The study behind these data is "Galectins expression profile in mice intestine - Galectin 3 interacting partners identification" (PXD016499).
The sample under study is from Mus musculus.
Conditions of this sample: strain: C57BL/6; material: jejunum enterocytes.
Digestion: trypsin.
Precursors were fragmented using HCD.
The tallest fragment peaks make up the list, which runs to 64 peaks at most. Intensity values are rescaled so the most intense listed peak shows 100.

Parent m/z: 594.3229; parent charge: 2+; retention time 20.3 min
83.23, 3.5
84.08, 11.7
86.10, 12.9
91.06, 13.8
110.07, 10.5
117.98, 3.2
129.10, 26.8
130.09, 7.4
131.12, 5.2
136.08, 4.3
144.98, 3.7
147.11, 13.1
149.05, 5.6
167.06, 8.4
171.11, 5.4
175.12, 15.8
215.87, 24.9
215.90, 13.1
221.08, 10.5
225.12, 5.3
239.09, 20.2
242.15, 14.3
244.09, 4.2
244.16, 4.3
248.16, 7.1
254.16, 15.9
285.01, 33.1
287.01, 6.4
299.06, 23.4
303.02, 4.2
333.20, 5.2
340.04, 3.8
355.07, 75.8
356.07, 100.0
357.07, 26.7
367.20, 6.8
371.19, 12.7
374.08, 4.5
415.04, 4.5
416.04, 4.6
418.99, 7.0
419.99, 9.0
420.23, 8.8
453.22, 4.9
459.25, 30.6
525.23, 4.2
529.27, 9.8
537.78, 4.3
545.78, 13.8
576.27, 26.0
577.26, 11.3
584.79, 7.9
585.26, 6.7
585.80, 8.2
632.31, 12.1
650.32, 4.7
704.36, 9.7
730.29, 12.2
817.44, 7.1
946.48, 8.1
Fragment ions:
175.12	y1
576.27	y5
704.36	y6
817.44	y7
946.48	y8
537.78	y9 2+
242.15	b2
371.19	b3
529.27	y9-NH3 2+
225.12	b2-NH3
84.08	imm K-NH3
86.10	imm L/I
Ranking: {"IQELKGSQER": "85%", "IQELRASQDK": "10%"}
Molecular formula: C49H86N16O18
Calculated monoisotopic mass: 1186.6306 Da
Matched intensity: 17%
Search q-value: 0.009
Order not fixed by the main ion series: G6-E9